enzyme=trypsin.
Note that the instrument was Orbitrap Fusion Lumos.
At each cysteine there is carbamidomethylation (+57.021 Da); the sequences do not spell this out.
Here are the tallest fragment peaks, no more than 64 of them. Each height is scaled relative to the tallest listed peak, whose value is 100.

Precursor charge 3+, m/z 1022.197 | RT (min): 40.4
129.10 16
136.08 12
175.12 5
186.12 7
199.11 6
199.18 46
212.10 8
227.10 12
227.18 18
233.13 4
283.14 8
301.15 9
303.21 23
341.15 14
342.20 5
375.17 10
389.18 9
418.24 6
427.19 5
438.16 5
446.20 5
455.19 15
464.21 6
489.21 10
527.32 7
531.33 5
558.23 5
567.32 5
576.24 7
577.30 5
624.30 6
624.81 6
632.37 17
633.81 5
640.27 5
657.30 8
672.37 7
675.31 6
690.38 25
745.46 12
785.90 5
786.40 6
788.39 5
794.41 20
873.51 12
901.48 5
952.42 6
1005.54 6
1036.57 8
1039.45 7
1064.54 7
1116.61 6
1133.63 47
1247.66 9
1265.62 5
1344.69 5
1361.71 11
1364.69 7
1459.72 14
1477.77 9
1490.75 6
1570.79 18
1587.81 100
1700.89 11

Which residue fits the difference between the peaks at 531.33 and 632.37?
The difference is 101.04, which corresponds to threonine (T), residue mass 101.05.

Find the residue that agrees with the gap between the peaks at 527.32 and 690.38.
Between the peaks lies a gap of 163.06, matching tyrosine (Y), for which the residue mass is 163.06.

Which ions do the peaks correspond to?
y(2) +RK (303.21); y(3) +D (418.24); y(4) +I (531.33); y(5) +T (632.37); y(6) +I (745.46); y(7) +Q (873.51); y(8) +Y (1036.57); y(9) +P (1133.63); y(9)^2 (567.32); y(11) +NN (1361.71); y(12) +E (1490.75); y(13) +P (1587.81); y(13)^2 (794.41); y(14) +I (1700.89); b(2) +LI (227.18); b(3) +D (342.20); b(5) +GK (527.32); b(6) +Y (690.38); b(8) +PN (901.48); b(9) +Y (1064.54); b(11) +NS (1265.62); b(12) +V (1364.69); b(13) +I (1477.77); y(1)-18 (129.10); y(9)-17 (1116.61); y(11)-17 (1344.69); y(13)-17 (1570.79); y(13)-17^2 (785.90); b(6)-18 (672.37); b(11)-18^2 (624.30); a(2) (199.18); GK internal (186.12); PE-28 internal (199.11); PN internal (212.10); PE internal (227.10); DGK internal (301.15); PEN internal (341.15); YPN internal (375.17); PYQ internal (389.18); PENN internal (455.19); DGKY internal (464.21); PNYN internal (489.21); PNYNS internal (576.24); PNYNSV internal (675.31); imm(Y) (136.08); b(11)-18^2 M+1 (624.81); y(13)-17^2 M+1 (786.40)

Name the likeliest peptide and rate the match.
- LIDGKYPNYNSVIPENNPYQITIDRK - very high

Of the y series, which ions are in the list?
y2, y3, y4, y5, y6, y7, y8, y9, y11, y12, y13 and y14.

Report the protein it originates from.
Beta sliding clamp (dnaN, A0A2D3N9J5), residues 238 to 263.

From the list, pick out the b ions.
b2, b3, b5, b6, b8, b9, b11, b12 and b13.